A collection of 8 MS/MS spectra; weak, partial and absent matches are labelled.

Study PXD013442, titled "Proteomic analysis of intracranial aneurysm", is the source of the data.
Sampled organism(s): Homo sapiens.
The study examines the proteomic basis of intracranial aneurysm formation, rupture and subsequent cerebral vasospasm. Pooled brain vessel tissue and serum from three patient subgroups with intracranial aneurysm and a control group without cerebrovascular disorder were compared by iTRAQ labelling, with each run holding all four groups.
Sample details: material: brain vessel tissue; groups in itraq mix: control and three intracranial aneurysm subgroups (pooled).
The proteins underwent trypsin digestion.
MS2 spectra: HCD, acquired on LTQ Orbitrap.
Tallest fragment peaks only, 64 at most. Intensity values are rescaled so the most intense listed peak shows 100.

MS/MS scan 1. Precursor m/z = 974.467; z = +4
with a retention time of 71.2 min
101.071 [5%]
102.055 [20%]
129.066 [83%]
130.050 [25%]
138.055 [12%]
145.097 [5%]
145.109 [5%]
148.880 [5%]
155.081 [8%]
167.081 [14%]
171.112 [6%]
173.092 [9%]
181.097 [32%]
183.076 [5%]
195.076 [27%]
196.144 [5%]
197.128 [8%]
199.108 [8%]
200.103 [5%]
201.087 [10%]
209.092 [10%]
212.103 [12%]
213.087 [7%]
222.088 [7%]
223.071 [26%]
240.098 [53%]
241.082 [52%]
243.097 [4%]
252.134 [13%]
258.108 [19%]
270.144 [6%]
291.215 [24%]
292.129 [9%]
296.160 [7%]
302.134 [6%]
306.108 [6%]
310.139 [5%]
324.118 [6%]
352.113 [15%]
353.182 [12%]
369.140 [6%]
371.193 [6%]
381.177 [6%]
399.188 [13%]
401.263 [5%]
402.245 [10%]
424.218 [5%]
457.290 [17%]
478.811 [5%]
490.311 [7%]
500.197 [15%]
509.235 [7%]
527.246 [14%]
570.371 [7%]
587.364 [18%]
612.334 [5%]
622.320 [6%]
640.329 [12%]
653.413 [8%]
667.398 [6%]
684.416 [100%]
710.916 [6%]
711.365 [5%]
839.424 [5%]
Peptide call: (ac)-AEQEPTAEQLAQIAAENEEDEHSVNYK(itraq4)PPAQK(itraq4)
Confidence in the match: toss-up
Precursor neutral mass: 3893.839 Da
Peak assignments:
101.071 [5%] "imm Q"
102.055 [20%] "imm E"
129.066 [83%] "?"
130.050 [25%] "?"
138.055 [12%] "?"
145.097 [5%] "?"
145.109 [5%] "whole tag"
148.880 [5%] "?"
155.081 [8%] "?"
167.081 [14%] "?"
171.112 [6%] "?"
173.092 [9%] "?"
181.097 [32%] "?"
183.076 [5%] "?"
195.076 [27%] "?"
196.144 [5%] "?"
197.128 [8%] "?"
199.108 [8%] "?"
200.103 [5%] "?"
201.087 [10%] "?"
209.092 [10%] "?"
212.103 [12%] "?"
213.087 [7%] "?"
222.088 [7%] "?"
223.071 [26%] "?"
240.098 [53%] "?"
241.082 [52%] "?"
243.097 [4%] "b2"
252.134 [13%] "int. PTA-H2O"
258.108 [19%] "?"
270.144 [6%] "int. PTA"
291.215 [24%] "y1"
292.129 [9%] "?"
296.160 [7%] "?"
302.134 [6%] "int. TAE"
306.108 [6%] "?"
310.139 [5%] "?"
324.118 [6%] "?"
352.113 [15%] "?"
353.182 [12%] "int. EQL-H2O"
369.140 [6%] "?"
371.193 [6%] "int. EQL"
381.177 [6%] "?"
399.188 [13%] "int. EPTA"
401.263 [5%] "y2-H2O"
402.245 [10%] "y2-NH3"
424.218 [5%] "?"
457.290 [17%] "?"
478.811 [5%] "y6^2+"
490.311 [7%] "y3"
500.197 [15%] "b4"
509.235 [7%] "?"
527.246 [14%] "int. PTAEQ"
570.371 [7%] "?"
587.364 [18%] "y4"
612.334 [5%] "?"
622.320 [6%] "?"
640.329 [12%] "int. PTAEQL"
653.413 [8%] "?"
667.398 [6%] "?"
684.416 [100%] "y5"
710.916 [6%] "?"
711.365 [5%] "?"
839.424 [5%] "?"

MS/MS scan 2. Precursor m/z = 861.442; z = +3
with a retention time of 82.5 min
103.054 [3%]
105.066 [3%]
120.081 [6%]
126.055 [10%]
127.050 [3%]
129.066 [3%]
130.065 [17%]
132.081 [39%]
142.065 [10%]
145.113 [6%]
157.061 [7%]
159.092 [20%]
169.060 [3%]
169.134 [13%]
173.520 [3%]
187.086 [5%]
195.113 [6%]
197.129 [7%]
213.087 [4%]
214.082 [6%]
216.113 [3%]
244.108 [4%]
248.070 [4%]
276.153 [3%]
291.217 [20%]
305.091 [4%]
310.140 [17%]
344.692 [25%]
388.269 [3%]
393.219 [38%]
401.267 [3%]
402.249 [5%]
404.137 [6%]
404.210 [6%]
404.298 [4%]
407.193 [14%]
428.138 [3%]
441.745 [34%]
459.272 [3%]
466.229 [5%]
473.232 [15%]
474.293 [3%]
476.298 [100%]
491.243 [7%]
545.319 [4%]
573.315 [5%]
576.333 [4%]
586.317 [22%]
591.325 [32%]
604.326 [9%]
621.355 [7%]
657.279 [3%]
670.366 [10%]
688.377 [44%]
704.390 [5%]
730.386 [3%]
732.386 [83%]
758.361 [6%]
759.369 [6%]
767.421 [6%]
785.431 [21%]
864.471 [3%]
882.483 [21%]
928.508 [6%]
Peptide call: (itraq4)-MQSLQPVVSC(cam)GWLAPPPNGQK(itraq4)
Confidence in the match: very likely
PTMs: an iTRAQ 4-plex tag on the N-terminus, carbamidomethylation on C10 and an iTRAQ 4-plex tag on K21; Elemental formula: C109[13C]6H184N30[15N]2O31S2; Theoretical neutral mass: 2581.3389 Da; Cleavages seen: 8 of 20; Precursor neutral mass: 2581.304 Da
Peak assignments:
103.054 [3%] "?"
105.066 [3%] "?"
120.081 [6%] "?"
126.055 [10%] "?"
127.050 [3%] "?"
129.066 [3%] "?"
130.065 [17%] "?"
132.081 [39%] "?"
142.065 [10%] "?"
145.113 [6%] "?"
157.061 [7%] "?"
159.092 [20%] "imm W"
169.060 [3%] "?"
169.134 [13%] "int. PV-CO"
173.520 [3%] "?"
187.086 [5%] "?"
195.113 [6%] "int. PP"
197.129 [7%] "int. PV"
213.087 [4%] "?"
214.082 [6%] "?"
216.113 [3%] "int. GW-CO"
244.108 [4%] "int. GW"
248.070 [4%] "int. SC(cam)"
276.153 [3%] "b1"
291.217 [20%] "y1"
305.091 [4%] "int. SC(cam)G"
310.140 [17%] "?"
344.692 [25%] "?"
388.269 [3%] "?"
393.219 [38%] "?"
401.267 [3%] "y2-H2O"
402.249 [5%] "y2-NH3"
404.137 [6%] "int. C(cam)GW"
404.210 [6%] "b2"
404.298 [4%] "?"
407.193 [14%] "?"
428.138 [3%] "?"
441.745 [34%] "?"
459.272 [3%] "y3-NH3"
466.229 [5%] "?"
473.232 [15%] "b3-H2O"
474.293 [3%] "?"
476.298 [100%] "y3"
491.243 [7%] "b3"
545.319 [4%] "?"
573.315 [5%] "y4-NH3"
576.333 [4%] "a4"
586.317 [22%] "b4-H2O"
591.325 [32%] "?"
604.326 [9%] "b4"
621.355 [7%] "?"
657.279 [3%] "?"
670.366 [10%] "y5-NH3"
688.377 [44%] "?"
704.390 [5%] "a5"
730.386 [3%] "?"
732.386 [83%] "b5"
758.361 [6%] "?"
759.369 [6%] "?"
767.421 [6%] "y6-NH3"
785.431 [21%] "?"
864.471 [3%] "y7-NH3"
882.483 [21%] "?"
928.508 [6%] "b7"

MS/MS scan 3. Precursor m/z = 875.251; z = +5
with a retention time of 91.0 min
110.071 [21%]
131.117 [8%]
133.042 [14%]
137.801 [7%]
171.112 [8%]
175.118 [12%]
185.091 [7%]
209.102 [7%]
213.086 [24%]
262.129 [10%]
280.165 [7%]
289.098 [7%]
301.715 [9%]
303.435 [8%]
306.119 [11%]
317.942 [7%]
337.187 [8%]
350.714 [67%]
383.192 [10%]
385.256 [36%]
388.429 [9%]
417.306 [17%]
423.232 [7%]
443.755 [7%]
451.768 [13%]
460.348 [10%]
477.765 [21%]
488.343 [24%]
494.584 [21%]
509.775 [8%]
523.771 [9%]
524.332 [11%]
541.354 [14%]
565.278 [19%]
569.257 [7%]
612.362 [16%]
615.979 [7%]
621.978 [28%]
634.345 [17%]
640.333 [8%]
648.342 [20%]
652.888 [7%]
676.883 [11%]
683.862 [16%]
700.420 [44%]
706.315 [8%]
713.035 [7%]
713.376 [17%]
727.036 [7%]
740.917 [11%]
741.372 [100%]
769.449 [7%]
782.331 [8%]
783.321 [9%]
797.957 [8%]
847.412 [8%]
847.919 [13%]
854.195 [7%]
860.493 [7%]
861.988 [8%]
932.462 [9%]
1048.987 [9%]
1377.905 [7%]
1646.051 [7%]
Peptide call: (itraq4)-K(itraq4)APDAGGC(cam)LHADPDLGVLC(cam)PTGC(cam)QLQEALLQQERPIR
Confidence in the match: very likely
PTMs: an iTRAQ 4-plex tag on the N-terminus, an iTRAQ 4-plex tag on K1, carbamidomethylation on C8, carbamidomethylation on C19 and carbamidomethylation on C23; Elemental formula: C180[13C]6H307N55[15N]2O58S3; Theoretical neutral mass: 4371.2130 Da; Cleavages seen: 15 of 36; Precursor neutral mass: 4371.219 Da
Peak assignments:
110.071 [21%] "imm H"
131.117 [8%] "?"
133.042 [14%] "imm C(cam)"
137.801 [7%] "?"
171.112 [8%] "int. LG"
175.118 [12%] "y1"
185.091 [7%] "int. PD-CO"
209.102 [7%] "int. HA"
213.086 [24%] "int. PD"
262.129 [10%] "?"
280.165 [7%] "?"
289.098 [7%] "int. C(cam)Q"
301.715 [9%] "?"
303.435 [8%] "?"
306.119 [11%] "?"
317.942 [7%] "?"
337.187 [8%] "?"
350.714 [67%] "b4^2+"
383.192 [10%] "int. PDLG"
385.256 [36%] "y3"
388.429 [9%] "?"
417.306 [17%] "b1"
423.232 [7%] "?"
443.755 [7%] "?"
451.768 [13%] "?"
460.348 [10%] "a2"
477.765 [21%] "?"
488.343 [24%] "b2"
494.584 [21%] "b12^3+"
509.775 [8%] "?"
523.771 [9%] "?"
524.332 [11%] "y4-NH3"
541.354 [14%] "y4"
565.278 [19%] "b14^3+"
569.257 [7%] "?"
612.362 [16%] "y10^2+"
615.979 [7%] "?"
621.978 [28%] "b16^3+"
634.345 [17%] "?"
640.333 [8%] "?"
648.342 [20%] "b10^2+"
652.888 [7%] "?"
676.883 [11%] "y11^2+"
683.862 [16%] "b11^2+"
700.420 [44%] "b4"
706.315 [8%] "?"
713.035 [7%] "y18^3+"
713.376 [17%] "?"
727.036 [7%] "?"
740.917 [11%] "y12^2+"
741.372 [100%] "b12^2+"
769.449 [7%] "?"
782.331 [8%] "?"
783.321 [9%] "?"
797.957 [8%] "?"
847.412 [8%] "b14^2+"
847.919 [13%] "b14^2+ 13C"
854.195 [7%] "?"
860.493 [7%] "?"
861.988 [8%] "?"
932.462 [9%] "b16^2+"
1048.987 [9%] "?"
1377.905 [7%] "?"
1646.051 [7%] "?"

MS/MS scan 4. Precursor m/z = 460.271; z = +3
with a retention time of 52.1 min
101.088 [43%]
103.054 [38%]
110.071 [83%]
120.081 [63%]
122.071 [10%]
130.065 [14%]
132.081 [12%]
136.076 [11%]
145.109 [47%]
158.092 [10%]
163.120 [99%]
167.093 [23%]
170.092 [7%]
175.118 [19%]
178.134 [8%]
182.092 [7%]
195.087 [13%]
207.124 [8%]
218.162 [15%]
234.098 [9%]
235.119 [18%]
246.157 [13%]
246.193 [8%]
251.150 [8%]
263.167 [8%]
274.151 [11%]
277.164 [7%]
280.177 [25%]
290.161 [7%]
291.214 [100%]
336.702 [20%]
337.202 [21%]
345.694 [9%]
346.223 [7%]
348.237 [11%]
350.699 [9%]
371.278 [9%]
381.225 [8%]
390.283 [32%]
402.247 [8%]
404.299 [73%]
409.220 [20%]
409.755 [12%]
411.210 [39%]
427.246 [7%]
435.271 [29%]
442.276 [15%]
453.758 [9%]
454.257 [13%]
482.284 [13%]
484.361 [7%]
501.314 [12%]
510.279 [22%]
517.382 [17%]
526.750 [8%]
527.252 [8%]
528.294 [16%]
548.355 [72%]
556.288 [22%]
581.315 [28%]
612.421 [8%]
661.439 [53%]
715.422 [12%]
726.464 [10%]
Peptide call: (itraq4)-EHVAHLLFLR
Confidence in the match: near certain
PTMs: an iTRAQ 4-plex tag on the N-terminus; Elemental formula: C62[13C]3H103N18[15N]O14; Theoretical neutral mass: 1377.8003 Da; Cleavages seen: 8 of 9; Precursor neutral mass: 1377.791 Da
Peak assignments:
101.088 [43%] "?"
103.054 [38%] "?"
110.071 [83%] "imm H"
120.081 [63%] "imm F"
122.071 [10%] "?"
130.065 [14%] "?"
132.081 [12%] "?"
136.076 [11%] "?"
145.109 [47%] "whole tag"
158.092 [10%] "y1-NH3"
163.120 [99%] "?"
167.093 [23%] "?"
170.092 [7%] "?"
175.118 [19%] "y1"
178.134 [8%] "?"
182.092 [7%] "?"
195.087 [13%] "?"
207.124 [8%] "?"
218.162 [15%] "?"
234.098 [9%] "?"
235.119 [18%] "?"
246.157 [13%] "a1"
246.193 [8%] "?"
251.150 [8%] "?"
263.167 [8%] "?"
274.151 [11%] "b1"
277.164 [7%] "?"
280.177 [25%] "?"
290.161 [7%] "?"
291.214 [100%] "?"
336.702 [20%] "?"
337.202 [21%] "?"
345.694 [9%] "?"
346.223 [7%] "?"
348.237 [11%] "?"
350.699 [9%] "?"
371.278 [9%] "?"
381.225 [8%] "?"
390.283 [32%] "?"
402.247 [8%] "?"
404.299 [73%] "?"
409.220 [20%] "?"
409.755 [12%] "?"
411.210 [39%] "b2"
427.246 [7%] "?"
435.271 [29%] "y3"
442.276 [15%] "?"
453.758 [9%] "?"
454.257 [13%] "?"
482.284 [13%] "a3"
484.361 [7%] "?"
501.314 [12%] "?"
510.279 [22%] "b3"
517.382 [17%] "?"
526.750 [8%] "?"
527.252 [8%] "?"
528.294 [16%] "?"
548.355 [72%] "y4"
556.288 [22%] "?"
581.315 [28%] "b4"
612.421 [8%] "?"
661.439 [53%] "y5"
715.422 [12%] "?"
726.464 [10%] "?"

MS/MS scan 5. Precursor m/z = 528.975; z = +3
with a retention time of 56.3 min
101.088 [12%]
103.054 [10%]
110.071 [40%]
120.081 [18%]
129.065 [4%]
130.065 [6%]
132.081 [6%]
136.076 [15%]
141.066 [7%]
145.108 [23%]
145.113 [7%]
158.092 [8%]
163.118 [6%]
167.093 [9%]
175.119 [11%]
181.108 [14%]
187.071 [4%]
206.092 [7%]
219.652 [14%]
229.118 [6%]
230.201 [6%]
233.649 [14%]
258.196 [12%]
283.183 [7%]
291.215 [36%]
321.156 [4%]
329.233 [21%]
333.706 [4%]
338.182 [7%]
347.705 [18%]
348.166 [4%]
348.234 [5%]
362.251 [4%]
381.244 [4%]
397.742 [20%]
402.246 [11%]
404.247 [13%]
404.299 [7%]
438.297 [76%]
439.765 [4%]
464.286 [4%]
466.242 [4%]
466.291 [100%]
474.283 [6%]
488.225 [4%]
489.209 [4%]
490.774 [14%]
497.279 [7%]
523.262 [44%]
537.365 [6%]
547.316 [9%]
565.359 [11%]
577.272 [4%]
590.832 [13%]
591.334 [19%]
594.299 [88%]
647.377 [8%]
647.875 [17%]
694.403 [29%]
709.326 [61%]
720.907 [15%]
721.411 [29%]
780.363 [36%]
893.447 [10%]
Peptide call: (itraq4)-FISLGEAC(cam)K(itraq4)K(itraq4)
Confidence in the match: very likely
PTMs: an iTRAQ 4-plex tag on the N-terminus, carbamidomethylation on C8, an iTRAQ 4-plex tag on K9 and an iTRAQ 4-plex tag on K10; Elemental formula: C63[13C]9H121N16[15N]3O18S; Theoretical neutral mass: 1583.9071 Da; Cleavages seen: 6 of 9; Precursor neutral mass: 1583.903 Da
Peak assignments:
101.088 [12%] "?"
103.054 [10%] "?"
110.071 [40%] "?"
120.081 [18%] "imm F"
129.065 [4%] "?"
130.065 [6%] "?"
132.081 [6%] "?"
136.076 [15%] "?"
141.066 [7%] "?"
145.108 [23%] "whole tag"
145.113 [7%] "?"
158.092 [8%] "?"
163.118 [6%] "?"
167.093 [9%] "?"
175.119 [11%] "?"
181.108 [14%] "?"
187.071 [4%] "?"
206.092 [7%] "?"
219.652 [14%] "?"
229.118 [6%] "?"
230.201 [6%] "?"
233.649 [14%] "?"
258.196 [12%] "?"
283.183 [7%] "?"
291.215 [36%] "y1"
321.156 [4%] "?"
329.233 [21%] "?"
333.706 [4%] "?"
338.182 [7%] "?"
347.705 [18%] "?"
348.166 [4%] "?"
348.234 [5%] "?"
362.251 [4%] "?"
381.244 [4%] "?"
397.742 [20%] "y4^2+"
402.246 [11%] "?"
404.247 [13%] "?"
404.299 [7%] "?"
438.297 [76%] "?"
439.765 [4%] "?"
464.286 [4%] "?"
466.242 [4%] "?"
466.291 [100%] "?"
474.283 [6%] "b3-H2O"
488.225 [4%] "?"
489.209 [4%] "?"
490.774 [14%] "y6^2+"
497.279 [7%] "?"
523.262 [44%] "?"
537.365 [6%] "?"
547.316 [9%] "y7^2+"
565.359 [11%] "?"
577.272 [4%] "?"
590.832 [13%] "y8^2+"
591.334 [19%] "?"
594.299 [88%] "?"
647.377 [8%] "y9^2+"
647.875 [17%] "?"
694.403 [29%] "?"
709.326 [61%] "?"
720.907 [15%] "?"
721.411 [29%] "?"
780.363 [36%] "?"
893.447 [10%] "?"

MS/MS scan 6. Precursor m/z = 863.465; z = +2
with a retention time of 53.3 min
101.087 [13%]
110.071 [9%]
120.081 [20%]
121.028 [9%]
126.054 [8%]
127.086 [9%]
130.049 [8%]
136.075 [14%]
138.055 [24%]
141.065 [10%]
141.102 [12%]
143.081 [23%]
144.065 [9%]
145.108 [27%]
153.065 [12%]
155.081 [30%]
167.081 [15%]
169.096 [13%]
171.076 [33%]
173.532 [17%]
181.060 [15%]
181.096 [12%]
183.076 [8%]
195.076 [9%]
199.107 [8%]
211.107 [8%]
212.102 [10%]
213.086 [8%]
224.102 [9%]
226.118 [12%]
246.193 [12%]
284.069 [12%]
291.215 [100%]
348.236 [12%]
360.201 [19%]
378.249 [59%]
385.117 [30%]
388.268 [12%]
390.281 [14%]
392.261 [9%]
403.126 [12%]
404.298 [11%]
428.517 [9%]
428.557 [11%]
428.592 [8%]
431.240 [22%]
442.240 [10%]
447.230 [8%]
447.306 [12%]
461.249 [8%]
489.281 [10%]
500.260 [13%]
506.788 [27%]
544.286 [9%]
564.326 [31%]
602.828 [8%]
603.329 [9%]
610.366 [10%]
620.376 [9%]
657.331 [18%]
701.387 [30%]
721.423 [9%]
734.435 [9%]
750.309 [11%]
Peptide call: (itraq4)-GSAASTC(cam)ILTIESK(itraq4)
Confidence in the match: very likely
PTMs: an iTRAQ 4-plex tag on the N-terminus, carbamidomethylation on C7 and an iTRAQ 4-plex tag on K14; Elemental formula: C67[13C]6H128N18[15N]2O25S; Theoretical neutral mass: 1724.9222 Da; Cleavages seen: 6 of 13; Precursor neutral mass: 1724.915 Da
Peak assignments:
101.087 [13%] "?"
110.071 [9%] "?"
120.081 [20%] "?"
121.028 [9%] "?"
126.054 [8%] "?"
127.086 [9%] "?"
130.049 [8%] "?"
136.075 [14%] "?"
138.055 [24%] "?"
141.065 [10%] "?"
141.102 [12%] "?"
143.081 [23%] "?"
144.065 [9%] "?"
145.108 [27%] "whole tag"
153.065 [12%] "?"
155.081 [30%] "?"
167.081 [15%] "?"
169.096 [13%] "?"
171.076 [33%] "?"
173.532 [17%] "?"
181.060 [15%] "?"
181.096 [12%] "?"
183.076 [8%] "?"
195.076 [9%] "?"
199.107 [8%] "?"
211.107 [8%] "?"
212.102 [10%] "?"
213.086 [8%] "?"
224.102 [9%] "?"
226.118 [12%] "?"
246.193 [12%] "?"
284.069 [12%] "?"
291.215 [100%] "y1"
348.236 [12%] "?"
360.201 [19%] "b3"
378.249 [59%] "y2"
385.117 [30%] "?"
388.268 [12%] "?"
390.281 [14%] "?"
392.261 [9%] "?"
403.126 [12%] "?"
404.298 [11%] "?"
428.517 [9%] "?"
428.557 [11%] "?"
428.592 [8%] "?"
431.240 [22%] "b4"
442.240 [10%] "?"
447.230 [8%] "?"
447.306 [12%] "?"
461.249 [8%] "?"
489.281 [10%] "y3-H2O"
500.260 [13%] "b5-H2O"
506.788 [27%] "?"
544.286 [9%] "?"
564.326 [31%] "?"
602.828 [8%] "?"
603.329 [9%] "?"
610.366 [10%] "?"
620.376 [9%] "y4"
657.331 [18%] "?"
701.387 [30%] "?"
721.423 [9%] "y5"
734.435 [9%] "?"
750.309 [11%] "?"

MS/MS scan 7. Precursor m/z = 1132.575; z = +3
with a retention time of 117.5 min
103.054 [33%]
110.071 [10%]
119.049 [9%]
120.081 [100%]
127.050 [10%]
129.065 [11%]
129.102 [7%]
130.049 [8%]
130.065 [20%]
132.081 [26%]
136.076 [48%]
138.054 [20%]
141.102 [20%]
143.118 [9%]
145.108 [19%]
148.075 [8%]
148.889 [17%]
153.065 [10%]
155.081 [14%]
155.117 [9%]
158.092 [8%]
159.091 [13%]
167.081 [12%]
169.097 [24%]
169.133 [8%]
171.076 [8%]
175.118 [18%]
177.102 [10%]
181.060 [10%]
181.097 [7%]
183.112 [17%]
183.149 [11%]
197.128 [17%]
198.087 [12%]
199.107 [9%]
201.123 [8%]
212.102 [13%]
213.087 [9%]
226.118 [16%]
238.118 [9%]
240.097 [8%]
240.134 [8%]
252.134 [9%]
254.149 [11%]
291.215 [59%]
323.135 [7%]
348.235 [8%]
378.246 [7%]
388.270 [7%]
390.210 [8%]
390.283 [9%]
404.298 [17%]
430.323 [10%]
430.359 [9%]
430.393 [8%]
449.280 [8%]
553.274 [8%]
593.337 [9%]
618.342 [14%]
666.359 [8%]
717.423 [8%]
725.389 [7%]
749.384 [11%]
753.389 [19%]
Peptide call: (itraq4)-MTQIMFETFNVPAMYVAIQAVLSLYASGR
Confidence in the match: very likely
PTMs: an iTRAQ 4-plex tag on the N-terminus; Elemental formula: C152[13C]3H243N36[15N]O42S3; Theoretical neutral mass: 3394.7249 Da; Cleavages seen: 7 of 28; Precursor neutral mass: 3394.703 Da
Peak assignments:
103.054 [33%] "?"
110.071 [10%] "?"
119.049 [9%] "?"
120.081 [100%] "imm F"
127.050 [10%] "?"
129.065 [11%] "?"
129.102 [7%] "?"
130.049 [8%] "?"
130.065 [20%] "?"
132.081 [26%] "?"
136.076 [48%] "imm Y"
138.054 [20%] "?"
141.102 [20%] "?"
143.118 [9%] "?"
145.108 [19%] "whole tag"
148.075 [8%] "?"
148.889 [17%] "?"
153.065 [10%] "?"
155.081 [14%] "?"
155.117 [9%] "?"
158.092 [8%] "y1-NH3"
159.091 [13%] "?"
167.081 [12%] "?"
169.097 [24%] "?"
169.133 [8%] "?"
171.076 [8%] "?"
175.118 [18%] "y1"
177.102 [10%] "?"
181.060 [10%] "?"
181.097 [7%] "?"
183.112 [17%] "?"
183.149 [11%] "?"
197.128 [17%] "?"
198.087 [12%] "?"
199.107 [9%] "?"
201.123 [8%] "?"
212.102 [13%] "?"
213.087 [9%] "?"
226.118 [16%] "?"
238.118 [9%] "?"
240.097 [8%] "?"
240.134 [8%] "?"
252.134 [9%] "?"
254.149 [11%] "?"
291.215 [59%] "?"
323.135 [7%] "?"
348.235 [8%] "?"
378.246 [7%] "?"
388.270 [7%] "?"
390.210 [8%] "y4"
390.283 [9%] "?"
404.298 [17%] "?"
430.323 [10%] "?"
430.359 [9%] "?"
430.393 [8%] "?"
449.280 [8%] "?"
553.274 [8%] "y5"
593.337 [9%] "?"
618.342 [14%] "b4"
666.359 [8%] "y6"
717.423 [8%] "?"
725.389 [7%] "?"
749.384 [11%] "b5"
753.389 [19%] "y7"

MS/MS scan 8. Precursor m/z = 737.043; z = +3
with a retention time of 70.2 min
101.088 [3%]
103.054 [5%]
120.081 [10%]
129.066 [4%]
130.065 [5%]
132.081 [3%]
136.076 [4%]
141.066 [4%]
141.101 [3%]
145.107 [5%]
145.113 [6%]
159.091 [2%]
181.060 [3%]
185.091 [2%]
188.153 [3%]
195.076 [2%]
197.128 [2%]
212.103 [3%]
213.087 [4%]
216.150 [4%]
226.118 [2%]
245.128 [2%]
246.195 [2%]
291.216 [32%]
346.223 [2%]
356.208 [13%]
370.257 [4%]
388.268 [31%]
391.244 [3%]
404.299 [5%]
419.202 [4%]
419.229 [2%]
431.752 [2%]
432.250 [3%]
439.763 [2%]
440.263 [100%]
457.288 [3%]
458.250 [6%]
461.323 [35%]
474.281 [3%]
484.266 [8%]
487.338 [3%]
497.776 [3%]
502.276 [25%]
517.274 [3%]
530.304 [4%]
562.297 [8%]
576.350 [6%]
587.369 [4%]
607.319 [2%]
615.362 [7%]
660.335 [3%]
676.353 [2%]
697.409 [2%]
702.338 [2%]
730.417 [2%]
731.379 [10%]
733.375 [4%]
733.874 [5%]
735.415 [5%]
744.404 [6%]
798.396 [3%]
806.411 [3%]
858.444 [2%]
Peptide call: (itraq4)-AGTQIENIDEDFRDGLK(itraq4)
Confidence in the match: near certain
PTMs: an iTRAQ 4-plex tag on the N-terminus and an iTRAQ 4-plex tag on K17; Elemental formula: C89[13C]6H153N25[15N]2O33; Theoretical neutral mass: 2208.1266 Da; Cleavages seen: 12 of 16; Precursor neutral mass: 2208.107 Da
Peak assignments:
101.088 [3%] "?"
103.054 [5%] "?"
120.081 [10%] "imm F"
129.066 [4%] "?"
130.065 [5%] "?"
132.081 [3%] "?"
136.076 [4%] "?"
141.066 [4%] "?"
141.101 [3%] "?"
145.107 [5%] "?"
145.113 [6%] "?"
159.091 [2%] "?"
181.060 [3%] "?"
185.091 [2%] "?"
188.153 [3%] "a1"
195.076 [2%] "?"
197.128 [2%] "?"
212.103 [3%] "?"
213.087 [4%] "?"
216.150 [4%] "b1"
226.118 [2%] "?"
245.128 [2%] "?"
246.195 [2%] "?"
291.216 [32%] "y1"
346.223 [2%] "a3"
356.208 [13%] "b3-H2O"
370.257 [4%] "?"
388.268 [31%] "?"
391.244 [3%] "?"
404.299 [5%] "y2"
419.202 [4%] "?"
419.229 [2%] "?"
431.752 [2%] "y6-NH3^2+"
432.250 [3%] "?"
439.763 [2%] "?"
440.263 [100%] "y6^2+"
457.288 [3%] "?"
458.250 [6%] "?"
461.323 [35%] "y3"
474.281 [3%] "a4"
484.266 [8%] "b4-H2O"
487.338 [3%] "?"
497.776 [3%] "y7^2+"
502.276 [25%] "b4"
517.274 [3%] "?"
530.304 [4%] "?"
562.297 [8%] "y8^2+"
576.350 [6%] "y4"
587.369 [4%] "a5"
607.319 [2%] "?"
615.362 [7%] "b5"
660.335 [3%] "?"
676.353 [2%] "y10^2+"
697.409 [2%] "?"
702.338 [2%] "?"
730.417 [2%] "?"
731.379 [10%] "p-NH3^3+"
733.375 [4%] "y11^2+"
733.874 [5%] "y11^2+ 13C"
735.415 [5%] "?"
744.404 [6%] "b6"
798.396 [3%] "?"
806.411 [3%] "?"
858.444 [2%] "b7"